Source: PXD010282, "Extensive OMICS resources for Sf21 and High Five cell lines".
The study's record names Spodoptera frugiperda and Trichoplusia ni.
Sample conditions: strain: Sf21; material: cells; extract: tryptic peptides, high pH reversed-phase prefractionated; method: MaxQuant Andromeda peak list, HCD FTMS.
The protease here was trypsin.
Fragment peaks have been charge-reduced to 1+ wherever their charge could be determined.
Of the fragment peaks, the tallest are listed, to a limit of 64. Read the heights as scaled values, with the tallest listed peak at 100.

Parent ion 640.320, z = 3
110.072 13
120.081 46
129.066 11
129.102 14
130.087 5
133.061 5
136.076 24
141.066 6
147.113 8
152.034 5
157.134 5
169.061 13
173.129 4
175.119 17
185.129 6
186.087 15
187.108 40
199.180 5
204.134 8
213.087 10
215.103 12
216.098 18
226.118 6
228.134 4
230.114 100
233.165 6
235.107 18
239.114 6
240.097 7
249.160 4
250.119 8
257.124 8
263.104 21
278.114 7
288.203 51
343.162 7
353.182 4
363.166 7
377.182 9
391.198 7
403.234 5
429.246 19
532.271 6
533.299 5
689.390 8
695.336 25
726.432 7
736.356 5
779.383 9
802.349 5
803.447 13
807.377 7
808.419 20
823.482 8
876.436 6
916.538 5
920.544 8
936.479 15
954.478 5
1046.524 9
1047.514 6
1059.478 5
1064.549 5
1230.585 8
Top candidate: GQNYLLFEGHW[+31.9898]IPQGK (35%); none of these (65%)
Measured neutral mass: 1917.938 Da
Peak labels:
imm. F 120.081
y2-NH3 187.108
imm. Y 136.076
y4 429.246
b2 186.087
y1-H2O 129.102
imm. H 110.072
b2-NH3 169.061
y1 147.113
y2 204.134
y10 1230.585
internal-NYL 391.198
y1-NH3 130.087
y8 954.478